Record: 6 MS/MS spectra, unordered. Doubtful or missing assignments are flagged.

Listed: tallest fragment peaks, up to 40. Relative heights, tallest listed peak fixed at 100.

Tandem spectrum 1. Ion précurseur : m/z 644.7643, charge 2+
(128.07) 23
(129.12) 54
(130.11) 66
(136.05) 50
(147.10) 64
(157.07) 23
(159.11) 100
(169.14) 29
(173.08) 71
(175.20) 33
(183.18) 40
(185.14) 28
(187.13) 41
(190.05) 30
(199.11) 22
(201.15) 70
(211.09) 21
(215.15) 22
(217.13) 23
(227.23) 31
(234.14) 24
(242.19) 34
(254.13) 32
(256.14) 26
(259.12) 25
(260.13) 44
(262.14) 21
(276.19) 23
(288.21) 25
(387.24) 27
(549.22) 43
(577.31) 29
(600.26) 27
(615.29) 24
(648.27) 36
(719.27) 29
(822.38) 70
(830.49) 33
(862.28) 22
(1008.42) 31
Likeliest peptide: VT[+79.9663]WCAVGSEEK [99%]
PTMs: phosphorylation on T2
Organism: Mus musculus
Order not shown by the fragments: V1-T2, G7-E9
Explained peaks:
(128.07) 23 ?
(129.12) 54 y1-H2O+
(130.11) 66 ?
(136.05) 50 ?
(147.10) 64 y1+
(157.07) 23 ?
(159.11) 100 immonium W
(169.14) 29 ?
(173.08) 71 ?
(175.20) 33 ?
(183.18) 40 b2-H3PO4+
(185.14) 28 ?
(187.13) 41 ?
(190.05) 30 ?
(199.11) 22 ?
(201.15) 70 ?
(211.09) 21 ?
(215.15) 22 ?
(217.13) 23 ?
(227.23) 31 ?
(234.14) 24 ?
(242.19) 34 ?
(254.13) 32 ?
(256.14) 26 ?
(259.12) 25 y2-NH3+
(260.13) 44 ?
(262.14) 21 ?
(276.19) 23 y2+
(288.21) 25 ?
(387.24) 27 y3-H2O+
(549.22) 43 y5+
(577.31) 29 ?
(600.26) 27 ?
(615.29) 24 ?
(648.27) 36 y6+
(719.27) 29 y7+
(822.38) 70 y8+
(830.49) 33 ?
(862.28) 22 ?
(1008.42) 31 y9+

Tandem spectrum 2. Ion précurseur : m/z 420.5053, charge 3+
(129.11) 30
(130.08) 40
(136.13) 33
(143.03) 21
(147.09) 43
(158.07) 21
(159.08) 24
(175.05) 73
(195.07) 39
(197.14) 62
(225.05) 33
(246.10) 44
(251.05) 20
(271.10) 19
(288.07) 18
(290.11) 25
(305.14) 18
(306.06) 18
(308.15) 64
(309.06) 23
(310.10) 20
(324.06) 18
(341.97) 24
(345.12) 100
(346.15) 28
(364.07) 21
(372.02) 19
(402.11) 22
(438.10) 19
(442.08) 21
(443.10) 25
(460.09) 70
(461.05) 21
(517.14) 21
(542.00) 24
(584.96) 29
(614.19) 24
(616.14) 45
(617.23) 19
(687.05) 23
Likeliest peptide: ST[+79.9663]HS[+79.9663]ARDIGR [55%] or S[+79.9663]THS[+79.9663]ARDIGR [25%] or S[+79.9663]T[+79.9663]HSARDIGR [15%]
The peaks do not settle the modification site.
Explained peaks for the leading candidate:
(129.11) 30 ?
(130.08) 40 ?
(136.13) 33 ?
(143.03) 21 ?
(147.09) 43 ?
(158.07) 21 ?
(159.08) 24 ?
(175.05) 73 y1+
(195.07) 39 ?
(197.14) 62 ?
(225.05) 33 ?
(246.10) 44 ?
(251.05) 20 ?
(271.10) 19 ?
(288.07) 18 ?
(290.11) 25 ?
(305.14) 18 ?
(306.06) 18 ?
(308.15) 64 ?
(309.06) 23 ?
(310.10) 20 ?
(324.06) 18 ?
(341.97) 24 ?
(345.12) 100 y3+
(346.15) 28 ?
(364.07) 21 ?
(372.02) 19 ?
(402.11) 22 ?
(438.10) 19 ?
(442.08) 21 y4-H2O+
(443.10) 25 y4-NH3+
(460.09) 70 y4+
(461.05) 21 y4+ 13C
(517.14) 21 ?
(542.00) 24 ?
(584.96) 29 ?
(614.19) 24 ?
(616.14) 45 y5+
(617.23) 19 y5+ 13C
(687.05) 23 ?

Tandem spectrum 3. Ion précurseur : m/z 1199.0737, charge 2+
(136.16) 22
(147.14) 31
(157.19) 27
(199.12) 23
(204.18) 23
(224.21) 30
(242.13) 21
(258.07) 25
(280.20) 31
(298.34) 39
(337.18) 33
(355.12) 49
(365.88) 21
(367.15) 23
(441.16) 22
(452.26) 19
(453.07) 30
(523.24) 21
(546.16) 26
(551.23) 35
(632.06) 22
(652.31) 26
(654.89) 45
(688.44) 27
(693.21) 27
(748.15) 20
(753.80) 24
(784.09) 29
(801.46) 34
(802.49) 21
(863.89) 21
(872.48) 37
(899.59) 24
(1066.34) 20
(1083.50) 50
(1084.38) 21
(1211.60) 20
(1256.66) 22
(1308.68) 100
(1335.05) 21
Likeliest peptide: unidentified

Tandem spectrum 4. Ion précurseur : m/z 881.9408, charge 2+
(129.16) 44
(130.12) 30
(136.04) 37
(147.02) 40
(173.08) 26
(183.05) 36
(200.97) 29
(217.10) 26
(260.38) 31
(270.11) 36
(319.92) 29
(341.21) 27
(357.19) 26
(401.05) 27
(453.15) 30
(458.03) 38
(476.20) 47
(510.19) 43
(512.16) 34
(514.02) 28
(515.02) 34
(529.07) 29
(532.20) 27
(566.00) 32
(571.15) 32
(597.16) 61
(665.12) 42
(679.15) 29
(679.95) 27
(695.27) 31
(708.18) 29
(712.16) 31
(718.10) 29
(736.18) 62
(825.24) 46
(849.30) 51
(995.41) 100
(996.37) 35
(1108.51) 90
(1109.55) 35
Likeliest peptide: GVCDT[+79.9663]VLGLLDSHLIK [99%]
PTMs: phosphorylation on T5
Organism: Mus musculus
Order not shown by the fragments: G1-V6, G8-L10, H13-I15
Explained peaks:
(129.16) 44 a2+ or y1-H2O+
(130.12) 30 ?
(136.04) 37 ?
(147.02) 40 y1+
(173.08) 26 ?
(183.05) 36 ?
(200.97) 29 ?
(217.10) 26 ?
(260.38) 31 ?
(270.11) 36 ?
(319.92) 29 ?
(341.21) 27 ?
(357.19) 26 b4-H2O+
(401.05) 27 ?
(453.15) 30 ?
(458.03) 38 b5-H3PO4+
(476.20) 47 ?
(510.19) 43 y4+
(512.16) 34 ?
(514.02) 28 ?
(515.02) 34 ?
(529.07) 29 ?
(532.20) 27 ?
(566.00) 32 ?
(571.15) 32 ?
(597.16) 61 y5+
(665.12) 42 ?
(679.15) 29 ?
(679.95) 27 ?
(695.27) 31 ?
(708.18) 29 ?
(712.16) 31 y6+
(718.10) 29 ?
(736.18) 62 ?
(825.24) 46 y7+ or b8+
(849.30) 51 ?
(995.41) 100 y9+
(996.37) 35 y9+ 13C
(1108.51) 90 y10+
(1109.55) 35 y10+ 13C

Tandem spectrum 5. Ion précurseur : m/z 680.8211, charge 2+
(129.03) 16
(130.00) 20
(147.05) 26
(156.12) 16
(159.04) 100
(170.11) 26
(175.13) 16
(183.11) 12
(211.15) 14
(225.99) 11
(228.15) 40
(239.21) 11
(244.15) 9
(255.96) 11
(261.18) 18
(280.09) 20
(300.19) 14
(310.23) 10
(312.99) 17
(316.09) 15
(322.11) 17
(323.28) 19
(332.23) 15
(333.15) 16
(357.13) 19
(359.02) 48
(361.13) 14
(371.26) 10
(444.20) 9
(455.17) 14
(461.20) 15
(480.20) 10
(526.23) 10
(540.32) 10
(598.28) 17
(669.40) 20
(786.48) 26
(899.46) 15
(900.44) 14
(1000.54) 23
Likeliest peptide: no reliable match

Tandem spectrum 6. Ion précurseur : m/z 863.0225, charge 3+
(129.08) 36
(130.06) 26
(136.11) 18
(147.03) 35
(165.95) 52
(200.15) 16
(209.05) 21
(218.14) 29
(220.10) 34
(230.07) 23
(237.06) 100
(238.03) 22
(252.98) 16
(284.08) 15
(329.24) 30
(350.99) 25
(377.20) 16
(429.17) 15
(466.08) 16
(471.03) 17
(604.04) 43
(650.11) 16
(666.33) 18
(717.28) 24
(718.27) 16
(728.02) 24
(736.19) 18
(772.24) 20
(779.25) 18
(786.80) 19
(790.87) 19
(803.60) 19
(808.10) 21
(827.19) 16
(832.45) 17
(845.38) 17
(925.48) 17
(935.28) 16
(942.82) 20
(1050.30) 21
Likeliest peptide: unidentified

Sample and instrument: Origin (species): Mus musculus. Instrument = Orbitrap Fusion Lumos. Fragment tolerance: 0.5 m/z.